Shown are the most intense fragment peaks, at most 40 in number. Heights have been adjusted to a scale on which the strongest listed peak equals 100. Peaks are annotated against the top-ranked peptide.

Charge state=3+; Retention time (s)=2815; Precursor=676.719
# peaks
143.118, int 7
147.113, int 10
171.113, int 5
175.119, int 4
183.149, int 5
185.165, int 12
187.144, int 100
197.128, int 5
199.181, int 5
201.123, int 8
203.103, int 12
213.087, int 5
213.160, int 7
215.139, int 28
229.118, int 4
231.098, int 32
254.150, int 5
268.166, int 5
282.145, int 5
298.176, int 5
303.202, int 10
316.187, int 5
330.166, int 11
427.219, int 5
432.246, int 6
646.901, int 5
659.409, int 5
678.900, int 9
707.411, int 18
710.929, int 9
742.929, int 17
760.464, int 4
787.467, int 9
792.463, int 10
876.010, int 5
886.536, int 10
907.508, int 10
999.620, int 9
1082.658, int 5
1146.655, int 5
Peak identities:
a2 187.144
internal TE 231.098
b2 215.139
y13 2+ 707.411
y14 2+ 742.929
internal TE-CO 203.103
internal LV-CO 185.165
internal TEV 330.166
y17 2+ 907.508
y1 147.113
y3 303.202
y8 886.536
y15 2+ 792.463
y9 999.620
y12 2+ 678.900
y14-CH4SO 2+ 710.929
y7 787.467
internal EV-CO 201.123
internal VA-CO 143.118
internal LV 213.160
y4 432.246
b4-H2O 427.219
b3 316.187
b2-H2O 197.128
y10 1146.655
y10-CH4SO 1082.658
b3-H2O 298.176
internal VA 171.113
y6 659.409
y12-CH4SO 2+ 646.901
internal TE-H2O 213.087
internal GPL 268.166
y15-CH4SO 2+ 760.464
internal EV 229.118
Candidates:
1) TITEVAGPLM(+15.99)LVQKVEGVK (99%)
PTMs: oxidation on M10; Formula: C90H158N22O28S; Calculated mass: 2027.1337 Da; Order not fixed by the main ion series: T1-I2, P8-L9, K14-V15, G17-V18

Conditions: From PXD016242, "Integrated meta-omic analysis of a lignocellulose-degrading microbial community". Experimental condition: organism: SEM1b microbial consortium (Ruminiclostridium thermocellum, Coprothermobacter proteolyticus, Methanothermobacter thermautotrophicus and others); material: cells from culture; medium: spruce cellulose medium; time: 23 h. The proteins had been digested by trypsin. Instrument and fragmentation method: Q Exactive, HCD.